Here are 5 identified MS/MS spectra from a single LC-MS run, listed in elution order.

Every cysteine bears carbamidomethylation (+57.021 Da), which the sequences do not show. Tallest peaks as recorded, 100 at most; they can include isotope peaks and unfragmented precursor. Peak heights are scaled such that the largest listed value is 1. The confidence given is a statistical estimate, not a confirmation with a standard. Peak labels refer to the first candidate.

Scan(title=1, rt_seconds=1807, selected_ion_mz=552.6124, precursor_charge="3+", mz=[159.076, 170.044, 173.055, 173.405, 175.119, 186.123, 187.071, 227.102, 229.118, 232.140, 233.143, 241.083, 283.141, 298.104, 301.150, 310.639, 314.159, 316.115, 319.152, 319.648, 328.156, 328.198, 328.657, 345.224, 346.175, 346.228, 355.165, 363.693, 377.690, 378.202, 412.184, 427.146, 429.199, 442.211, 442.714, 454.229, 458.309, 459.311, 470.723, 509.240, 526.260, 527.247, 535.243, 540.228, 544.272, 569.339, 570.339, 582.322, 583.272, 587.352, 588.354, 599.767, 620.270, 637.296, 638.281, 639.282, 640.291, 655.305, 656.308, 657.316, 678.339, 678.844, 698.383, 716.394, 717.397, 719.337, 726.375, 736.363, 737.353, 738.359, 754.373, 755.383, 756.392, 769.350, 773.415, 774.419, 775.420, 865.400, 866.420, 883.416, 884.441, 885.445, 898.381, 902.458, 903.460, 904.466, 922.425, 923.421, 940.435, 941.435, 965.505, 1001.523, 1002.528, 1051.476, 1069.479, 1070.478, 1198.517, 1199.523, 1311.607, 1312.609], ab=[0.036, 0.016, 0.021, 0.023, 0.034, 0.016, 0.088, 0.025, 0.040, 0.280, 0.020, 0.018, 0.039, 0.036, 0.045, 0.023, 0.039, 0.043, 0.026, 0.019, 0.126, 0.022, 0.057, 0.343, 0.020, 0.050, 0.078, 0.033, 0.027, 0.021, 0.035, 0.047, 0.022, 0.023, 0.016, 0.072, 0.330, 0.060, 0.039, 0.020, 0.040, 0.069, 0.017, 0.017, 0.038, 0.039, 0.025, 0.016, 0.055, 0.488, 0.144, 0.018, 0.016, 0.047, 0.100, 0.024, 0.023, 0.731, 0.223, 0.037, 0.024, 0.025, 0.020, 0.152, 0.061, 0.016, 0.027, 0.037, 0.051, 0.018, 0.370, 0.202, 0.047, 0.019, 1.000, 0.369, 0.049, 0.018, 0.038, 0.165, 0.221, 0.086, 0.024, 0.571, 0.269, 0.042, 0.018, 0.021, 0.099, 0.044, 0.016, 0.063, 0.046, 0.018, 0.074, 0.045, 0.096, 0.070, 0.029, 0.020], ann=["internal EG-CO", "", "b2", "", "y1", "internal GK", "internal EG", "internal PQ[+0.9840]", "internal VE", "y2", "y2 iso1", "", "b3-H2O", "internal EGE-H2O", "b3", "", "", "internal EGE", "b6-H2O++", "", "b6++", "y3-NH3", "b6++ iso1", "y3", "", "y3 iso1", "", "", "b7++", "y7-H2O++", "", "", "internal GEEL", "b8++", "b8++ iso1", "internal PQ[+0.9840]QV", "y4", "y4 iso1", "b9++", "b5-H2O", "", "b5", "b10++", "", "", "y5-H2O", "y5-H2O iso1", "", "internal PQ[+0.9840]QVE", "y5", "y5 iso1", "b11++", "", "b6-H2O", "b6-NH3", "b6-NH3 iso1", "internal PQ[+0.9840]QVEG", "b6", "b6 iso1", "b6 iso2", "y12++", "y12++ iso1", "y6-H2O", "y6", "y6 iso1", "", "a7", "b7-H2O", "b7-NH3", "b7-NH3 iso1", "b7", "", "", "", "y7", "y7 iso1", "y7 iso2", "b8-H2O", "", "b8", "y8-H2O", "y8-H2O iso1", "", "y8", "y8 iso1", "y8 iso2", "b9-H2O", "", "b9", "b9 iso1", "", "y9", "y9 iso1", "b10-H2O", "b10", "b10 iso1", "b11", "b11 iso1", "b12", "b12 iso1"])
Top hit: DGKPQ[+0.9840]QVEGEELLGR
Match probability: 0.90
Alternatives: DGKPQQ[+0.9840]VEGEELLGR [0.05]
The site of the modification is ambiguous.
Elemental formula: C69H114N20O27 | Monoisotopic mass: 1654.8162 Da | Neutral mass: 1654.815 Da

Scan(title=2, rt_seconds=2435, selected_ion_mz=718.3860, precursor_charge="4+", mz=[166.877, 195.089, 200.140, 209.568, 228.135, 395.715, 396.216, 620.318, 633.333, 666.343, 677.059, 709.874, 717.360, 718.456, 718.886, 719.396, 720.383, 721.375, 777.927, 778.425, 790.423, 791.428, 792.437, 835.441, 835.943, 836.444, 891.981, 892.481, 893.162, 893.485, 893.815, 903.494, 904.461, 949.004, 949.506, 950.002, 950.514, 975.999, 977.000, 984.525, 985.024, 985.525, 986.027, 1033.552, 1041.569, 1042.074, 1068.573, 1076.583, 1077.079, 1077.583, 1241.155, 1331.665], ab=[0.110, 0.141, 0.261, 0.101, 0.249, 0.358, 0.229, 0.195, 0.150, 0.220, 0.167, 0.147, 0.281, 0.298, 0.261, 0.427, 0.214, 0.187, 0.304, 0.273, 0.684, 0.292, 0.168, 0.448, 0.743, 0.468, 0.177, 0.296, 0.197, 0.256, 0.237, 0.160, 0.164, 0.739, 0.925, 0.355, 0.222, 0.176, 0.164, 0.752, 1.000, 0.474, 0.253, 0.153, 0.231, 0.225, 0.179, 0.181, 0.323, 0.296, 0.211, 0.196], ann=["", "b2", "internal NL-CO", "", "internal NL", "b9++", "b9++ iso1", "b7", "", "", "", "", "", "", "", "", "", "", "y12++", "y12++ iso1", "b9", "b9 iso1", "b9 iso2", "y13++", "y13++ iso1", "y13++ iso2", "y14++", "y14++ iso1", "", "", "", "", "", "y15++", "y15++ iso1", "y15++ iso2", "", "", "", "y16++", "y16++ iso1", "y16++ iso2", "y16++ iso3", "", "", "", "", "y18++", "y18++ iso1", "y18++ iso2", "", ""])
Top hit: GHPVSAAVALANLDIFERDQLLEHVR
Match probability: 0.90
Elemental formula: C127H204N38O38 | Monoisotopic mass: 2869.5199 Da | Neutral mass: 2869.515 Da | Specificity: one end was not made by the enzyme

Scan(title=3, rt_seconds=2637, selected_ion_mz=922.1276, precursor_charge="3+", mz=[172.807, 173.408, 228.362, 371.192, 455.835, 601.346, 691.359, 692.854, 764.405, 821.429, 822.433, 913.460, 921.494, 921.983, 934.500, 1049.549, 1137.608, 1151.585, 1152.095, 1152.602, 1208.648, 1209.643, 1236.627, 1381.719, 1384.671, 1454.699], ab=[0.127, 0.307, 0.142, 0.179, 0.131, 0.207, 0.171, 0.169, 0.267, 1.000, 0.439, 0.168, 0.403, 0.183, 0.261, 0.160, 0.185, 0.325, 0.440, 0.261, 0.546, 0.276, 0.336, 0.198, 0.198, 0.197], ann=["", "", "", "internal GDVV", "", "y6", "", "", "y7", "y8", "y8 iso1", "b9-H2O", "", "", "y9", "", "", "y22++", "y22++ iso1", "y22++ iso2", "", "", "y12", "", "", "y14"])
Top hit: TSCIGDVVVHQLAFGMNLGYGAAINR as its M+1 isotope
Match probability: 0.90
Elemental formula: C120H191N35O36S2 | Monoisotopic mass: 2762.3632 Da | Neutral mass: 2763.361 Da (M+1 peak)

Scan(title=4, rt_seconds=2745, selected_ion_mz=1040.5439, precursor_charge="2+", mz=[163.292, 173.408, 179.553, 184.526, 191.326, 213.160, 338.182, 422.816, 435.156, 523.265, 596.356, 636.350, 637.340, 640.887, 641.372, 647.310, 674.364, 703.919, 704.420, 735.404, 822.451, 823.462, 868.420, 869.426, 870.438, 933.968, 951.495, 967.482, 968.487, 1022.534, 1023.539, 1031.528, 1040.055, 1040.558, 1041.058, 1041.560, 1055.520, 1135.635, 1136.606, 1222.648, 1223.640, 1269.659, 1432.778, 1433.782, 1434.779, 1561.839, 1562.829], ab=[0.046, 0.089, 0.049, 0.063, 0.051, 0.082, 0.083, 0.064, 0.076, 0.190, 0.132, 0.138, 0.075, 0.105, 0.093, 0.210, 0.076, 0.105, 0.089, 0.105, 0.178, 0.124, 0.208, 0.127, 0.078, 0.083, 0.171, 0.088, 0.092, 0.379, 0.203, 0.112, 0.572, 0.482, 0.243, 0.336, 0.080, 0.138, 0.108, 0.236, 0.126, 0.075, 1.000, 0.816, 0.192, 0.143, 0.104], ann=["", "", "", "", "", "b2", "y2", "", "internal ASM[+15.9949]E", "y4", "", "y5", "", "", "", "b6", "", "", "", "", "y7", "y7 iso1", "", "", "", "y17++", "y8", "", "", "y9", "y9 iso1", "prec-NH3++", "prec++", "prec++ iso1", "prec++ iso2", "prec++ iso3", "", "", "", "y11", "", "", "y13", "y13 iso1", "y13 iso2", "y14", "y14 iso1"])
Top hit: VLASM[+15.9949]EPLSLAESVLGQYR as its M+1 isotope
Match probability: 0.99
Elemental formula: C91H151N23O30S | Monoisotopic mass: 2078.0718 Da | Neutral mass: 2079.073 Da (M+1 peak)

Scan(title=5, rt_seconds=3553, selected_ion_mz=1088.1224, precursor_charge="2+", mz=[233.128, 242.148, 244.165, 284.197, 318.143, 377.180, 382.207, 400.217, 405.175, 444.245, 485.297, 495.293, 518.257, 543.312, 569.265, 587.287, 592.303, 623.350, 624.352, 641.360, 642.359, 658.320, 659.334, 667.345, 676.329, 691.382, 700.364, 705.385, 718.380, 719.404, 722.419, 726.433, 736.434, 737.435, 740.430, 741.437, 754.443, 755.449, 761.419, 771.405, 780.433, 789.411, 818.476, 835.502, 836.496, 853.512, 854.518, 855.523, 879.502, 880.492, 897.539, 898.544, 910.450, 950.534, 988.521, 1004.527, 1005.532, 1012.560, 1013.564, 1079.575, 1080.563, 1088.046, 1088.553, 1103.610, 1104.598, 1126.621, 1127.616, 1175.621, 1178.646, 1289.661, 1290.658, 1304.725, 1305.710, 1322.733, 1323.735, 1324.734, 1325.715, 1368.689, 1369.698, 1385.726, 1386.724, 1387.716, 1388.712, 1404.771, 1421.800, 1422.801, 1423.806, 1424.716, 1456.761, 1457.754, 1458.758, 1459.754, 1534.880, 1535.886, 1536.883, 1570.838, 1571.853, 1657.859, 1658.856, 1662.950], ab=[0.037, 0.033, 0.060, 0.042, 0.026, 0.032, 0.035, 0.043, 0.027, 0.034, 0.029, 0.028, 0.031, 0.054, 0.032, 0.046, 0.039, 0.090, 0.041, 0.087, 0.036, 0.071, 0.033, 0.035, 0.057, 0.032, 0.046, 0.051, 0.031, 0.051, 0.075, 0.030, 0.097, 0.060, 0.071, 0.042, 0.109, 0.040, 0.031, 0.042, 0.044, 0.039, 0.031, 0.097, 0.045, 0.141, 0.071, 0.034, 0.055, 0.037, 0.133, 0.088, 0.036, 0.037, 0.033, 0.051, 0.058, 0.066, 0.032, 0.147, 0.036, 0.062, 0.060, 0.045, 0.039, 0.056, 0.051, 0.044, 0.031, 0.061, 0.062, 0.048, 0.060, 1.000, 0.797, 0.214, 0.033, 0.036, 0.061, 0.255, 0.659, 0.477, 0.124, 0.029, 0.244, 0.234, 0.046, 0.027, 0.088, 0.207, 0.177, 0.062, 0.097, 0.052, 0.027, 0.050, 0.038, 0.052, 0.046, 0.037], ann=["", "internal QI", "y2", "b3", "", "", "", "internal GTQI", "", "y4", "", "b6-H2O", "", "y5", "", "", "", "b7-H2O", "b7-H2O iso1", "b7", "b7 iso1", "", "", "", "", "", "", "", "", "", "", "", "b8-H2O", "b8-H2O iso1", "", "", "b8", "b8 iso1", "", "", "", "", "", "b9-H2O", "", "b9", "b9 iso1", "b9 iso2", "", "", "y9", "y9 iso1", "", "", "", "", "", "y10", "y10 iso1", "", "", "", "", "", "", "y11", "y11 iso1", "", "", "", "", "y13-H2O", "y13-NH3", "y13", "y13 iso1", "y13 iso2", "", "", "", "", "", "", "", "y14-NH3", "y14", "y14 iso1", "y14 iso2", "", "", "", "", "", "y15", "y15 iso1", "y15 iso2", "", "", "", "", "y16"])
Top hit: LGLAGTQIVPVNN[+0.9840]GALIVAEPK
Match probability: 0.99
Elemental formula: C98H167N25O30 | Monoisotopic mass: 2174.2311 Da | Neutral mass: 2174.230 Da

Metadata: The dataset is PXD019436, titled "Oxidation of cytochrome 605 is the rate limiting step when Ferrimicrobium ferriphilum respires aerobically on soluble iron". The sample was prepared from Ferrimicrobium acidiphilum DSM 19497. The sample: strain: DSM 19497; material: cells. Proteins were proteolysed with trypsin. MS/MS on Orbitrap Fusion, fragmentation by HCD.